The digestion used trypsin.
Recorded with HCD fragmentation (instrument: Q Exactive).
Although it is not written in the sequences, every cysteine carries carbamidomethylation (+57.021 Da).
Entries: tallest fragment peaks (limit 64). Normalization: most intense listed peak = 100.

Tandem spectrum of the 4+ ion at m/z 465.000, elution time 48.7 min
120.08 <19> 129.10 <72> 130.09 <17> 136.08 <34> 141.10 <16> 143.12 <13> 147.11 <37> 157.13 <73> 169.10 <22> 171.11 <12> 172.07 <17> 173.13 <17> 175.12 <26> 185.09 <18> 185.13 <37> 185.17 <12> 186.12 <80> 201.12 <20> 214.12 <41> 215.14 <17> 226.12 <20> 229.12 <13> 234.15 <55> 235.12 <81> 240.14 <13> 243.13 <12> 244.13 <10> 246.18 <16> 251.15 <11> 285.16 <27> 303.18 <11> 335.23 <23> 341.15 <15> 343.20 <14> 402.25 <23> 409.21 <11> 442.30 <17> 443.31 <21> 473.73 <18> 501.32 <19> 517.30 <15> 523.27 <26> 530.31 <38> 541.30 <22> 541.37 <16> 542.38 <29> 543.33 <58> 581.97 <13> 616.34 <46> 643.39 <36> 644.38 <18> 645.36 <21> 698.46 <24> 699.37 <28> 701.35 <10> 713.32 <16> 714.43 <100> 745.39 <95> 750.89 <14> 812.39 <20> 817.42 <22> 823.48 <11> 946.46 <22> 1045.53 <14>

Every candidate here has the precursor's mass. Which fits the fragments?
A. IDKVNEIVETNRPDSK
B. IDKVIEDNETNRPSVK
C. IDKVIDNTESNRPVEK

The answer is A, IDKVNEIVETNRPDSK.

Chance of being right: 99%
Annotated peaks: 129.10 [y1-H2O] | 130.09 [y1-NH3] | 147.11 [y1] | 201.12 [a2] | 229.12 [b2] | 234.15 [y2] | 409.21 [y7++] | 473.73 [y8++] | 523.27 [y9++] | 581.97 [y15+++] | 699.37 [b6] | 701.35 [y12++] | 750.89 [y13++] | 817.42 [y7] | 946.46 [y8] | 1045.53 [y9]